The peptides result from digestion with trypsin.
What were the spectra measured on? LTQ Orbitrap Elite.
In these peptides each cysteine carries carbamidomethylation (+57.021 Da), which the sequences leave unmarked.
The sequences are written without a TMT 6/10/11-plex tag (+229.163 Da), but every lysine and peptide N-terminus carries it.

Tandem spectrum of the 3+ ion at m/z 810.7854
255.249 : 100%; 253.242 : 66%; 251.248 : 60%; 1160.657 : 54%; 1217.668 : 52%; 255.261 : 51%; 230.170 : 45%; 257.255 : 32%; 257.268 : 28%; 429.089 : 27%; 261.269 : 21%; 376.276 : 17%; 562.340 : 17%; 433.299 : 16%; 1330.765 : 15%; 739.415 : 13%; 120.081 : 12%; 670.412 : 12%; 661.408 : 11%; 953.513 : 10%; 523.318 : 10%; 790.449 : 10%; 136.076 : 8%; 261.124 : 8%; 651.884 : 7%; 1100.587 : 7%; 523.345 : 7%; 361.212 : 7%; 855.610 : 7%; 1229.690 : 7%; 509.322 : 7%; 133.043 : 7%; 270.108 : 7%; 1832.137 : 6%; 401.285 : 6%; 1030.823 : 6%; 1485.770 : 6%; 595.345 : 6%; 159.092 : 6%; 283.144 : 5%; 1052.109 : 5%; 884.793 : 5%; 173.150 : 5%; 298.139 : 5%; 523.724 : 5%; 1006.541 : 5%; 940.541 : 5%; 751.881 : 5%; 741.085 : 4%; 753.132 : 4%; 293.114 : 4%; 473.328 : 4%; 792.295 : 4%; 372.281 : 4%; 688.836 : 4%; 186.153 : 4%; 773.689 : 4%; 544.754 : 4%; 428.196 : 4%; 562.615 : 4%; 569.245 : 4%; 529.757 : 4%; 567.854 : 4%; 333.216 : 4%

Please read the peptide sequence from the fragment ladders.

The uncharged mass of the precursor at m/z 810.7854 (3+) is 2429.334 Da.

y ladder (C-terminus first), start = water + proton (19.018):
y1 376.276: +357.258 = K(+229.16)
y2 433.299: +57.023 = G
y3 562.340: +129.041 = E
y4 661.408: +99.068 = V
y5 790.449: +129.041 = E
y6 953.513: +163.064 = Y
y7 1100.587: +147.074 = F
From: last y ion; to: whole peptide (MH+); difference: 1329.75 = residues not identified by this step

The b ladder begins at 1.007 (a proton) and is read from the N-terminus:
b ion 1160.657: +1159.650 = residues not identified by this step
b ion 1217.668: +57.011 = G
b ion 1330.765: +113.097 = L/I

The steps fix <1159.650>GLFYEVEGK, where a mass stands for residues that they leave open. I and L are not distinguished.

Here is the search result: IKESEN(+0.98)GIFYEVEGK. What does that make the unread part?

(+229.16)-IK(+229.16)ESEN(+0.98) accounts for the 1159.650 gap (calc. 1159.649).
Total: 2429.330 Da calculated, 2429.334 Da from the precursor.

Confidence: 99%
Identified fragments: 376.28: y1; 433.30: y2; 562.34: y3; 661.41: y4; 790.45: y5; 953.51: y6; 1100.59: y7; 523.32: b5(2+); 1160.66: b6; 1217.67: b7; 1330.77: b8; 739.42: b9(2+); 120.08: imm F; 136.08: imm Y; 230.17: tag ion